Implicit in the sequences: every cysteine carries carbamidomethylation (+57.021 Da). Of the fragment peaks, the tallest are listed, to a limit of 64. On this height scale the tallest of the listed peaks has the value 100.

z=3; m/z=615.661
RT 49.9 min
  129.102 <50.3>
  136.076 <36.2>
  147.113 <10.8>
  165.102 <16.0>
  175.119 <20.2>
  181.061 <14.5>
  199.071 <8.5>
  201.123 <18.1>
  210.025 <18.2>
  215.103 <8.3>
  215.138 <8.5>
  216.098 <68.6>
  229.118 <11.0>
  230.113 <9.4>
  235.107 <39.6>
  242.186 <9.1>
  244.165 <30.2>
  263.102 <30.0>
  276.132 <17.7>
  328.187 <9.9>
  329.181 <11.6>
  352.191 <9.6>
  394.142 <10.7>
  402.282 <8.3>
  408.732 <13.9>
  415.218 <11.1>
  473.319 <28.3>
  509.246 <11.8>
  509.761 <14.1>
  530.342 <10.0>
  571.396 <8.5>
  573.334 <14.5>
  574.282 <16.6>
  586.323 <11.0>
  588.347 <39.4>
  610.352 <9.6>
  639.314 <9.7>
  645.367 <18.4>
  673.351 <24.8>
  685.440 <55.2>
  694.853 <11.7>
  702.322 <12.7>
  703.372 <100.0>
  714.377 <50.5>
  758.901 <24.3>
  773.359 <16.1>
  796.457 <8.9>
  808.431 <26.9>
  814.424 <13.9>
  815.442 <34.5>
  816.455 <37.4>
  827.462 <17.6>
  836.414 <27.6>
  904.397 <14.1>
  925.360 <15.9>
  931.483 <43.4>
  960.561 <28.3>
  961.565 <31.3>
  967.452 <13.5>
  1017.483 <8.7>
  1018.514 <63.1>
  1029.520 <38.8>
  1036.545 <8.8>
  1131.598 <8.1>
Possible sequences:
1) SQLKEQISDIDDAVRK | 0.99
Molecular formula: C77H133N23O29
Monoisotopic mass: 1843.9640 Da
Matched intensity: 52%
Protein match: Activated RNA polymerase II transcriptional coactivator p15 (SUB1, P53999)
Protein positions: 111-126
Residues the ladder does not order: S1-Q2, V14-R15
Matched peaks:
y1-H2O: 129.102
y1: 147.113
b2-NH3: 199.071
internal-IS: 201.123
b2: 216.098
internal-DI: 229.118
internal-LK: 242.186
b3: 329.181
y6 2+: 352.191
y3: 402.282
y7 2+: 408.732
y4: 473.319
y9 2+: 509.761
b5: 586.323
y5: 588.347
y12 2+: 694.853
y6: 703.372
b6: 714.377
y13 2+: 758.901
y14 2+: 815.442
y7: 816.455
b7: 827.462
y8: 931.483
y9: 1018.514
b9: 1029.520
y10: 1131.598

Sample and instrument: The sample was sourced from Homo sapiens. Sample conditions: material: lung tissue; clinical group: lung adenocarcinoma tumor; method: nanoLC-MS/MS, Q Exactive Plus, data-dependent, label-free. Dissociation method: HCD.